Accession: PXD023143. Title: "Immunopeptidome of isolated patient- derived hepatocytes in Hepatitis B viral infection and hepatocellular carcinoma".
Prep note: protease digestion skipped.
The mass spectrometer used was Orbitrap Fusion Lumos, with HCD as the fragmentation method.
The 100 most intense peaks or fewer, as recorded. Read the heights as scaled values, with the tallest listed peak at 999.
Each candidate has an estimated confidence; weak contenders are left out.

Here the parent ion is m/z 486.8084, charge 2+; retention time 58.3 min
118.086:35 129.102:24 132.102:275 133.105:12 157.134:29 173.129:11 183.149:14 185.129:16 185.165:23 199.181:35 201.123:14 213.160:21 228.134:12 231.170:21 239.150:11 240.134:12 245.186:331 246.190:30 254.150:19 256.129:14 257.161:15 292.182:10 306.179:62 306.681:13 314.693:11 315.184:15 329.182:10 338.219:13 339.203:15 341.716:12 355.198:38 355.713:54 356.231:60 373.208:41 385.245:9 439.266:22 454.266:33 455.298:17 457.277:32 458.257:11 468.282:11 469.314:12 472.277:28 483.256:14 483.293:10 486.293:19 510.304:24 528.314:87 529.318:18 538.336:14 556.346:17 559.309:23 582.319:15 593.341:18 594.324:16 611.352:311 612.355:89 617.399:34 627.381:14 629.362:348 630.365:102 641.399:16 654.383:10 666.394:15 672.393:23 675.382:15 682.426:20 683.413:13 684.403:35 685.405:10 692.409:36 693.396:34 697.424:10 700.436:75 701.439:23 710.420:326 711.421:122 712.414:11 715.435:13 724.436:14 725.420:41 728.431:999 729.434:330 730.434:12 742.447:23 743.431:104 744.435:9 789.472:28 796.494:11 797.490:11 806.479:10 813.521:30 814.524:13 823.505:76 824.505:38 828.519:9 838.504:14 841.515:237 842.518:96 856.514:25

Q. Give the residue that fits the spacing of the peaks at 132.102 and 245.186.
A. The gap comes to 113.084. The residue that fits is leucine or isoleucine (L/I), residue mass 113.084.

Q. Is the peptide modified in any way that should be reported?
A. No modifications to list.

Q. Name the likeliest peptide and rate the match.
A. KQVTATVLI - 99%

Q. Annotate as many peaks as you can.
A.
132.102	y1
245.186	y2
257.161	b2
356.231	b3
457.277	b4
528.314	b5
629.362	b6
315.184	b6^2+
728.431	b7
841.515	b8
239.150	b2-18
240.134	b2-17
338.219	b3-18
339.203	b3-17
439.266	b4-18
510.304	b5-18
611.352	b6-18
306.179	b6-18^2+
710.420	b7-18
355.713	b7-18^2+
823.505	b8-18
700.436	a7
813.521	a8
173.129	internal VT-28
185.165	internal VL-28
201.123	internal VT
213.160	internal VL
228.134	internal QV
329.182	internal QVT
373.208	internal VTAT
385.245	internal ATVL
133.105	y1 M+1
246.190	y2 M+1
306.681	b6-18^2+ M+1
529.318	b5 M+1
612.355	b6-18 M+1
630.365	b6 M+1
701.439	a7 M+1
711.421	b7-18 M+1
729.434	b7 M+1
730.434	b7 M+2
814.524	a8 M+1
824.505	b8-18 M+1
842.518	b8 M+1

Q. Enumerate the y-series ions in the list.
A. y1 and y2.

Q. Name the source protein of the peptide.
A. Bile acid-CoA:amino acid N-acyltransferase (BAAT, Q14032), residues 249 to 257.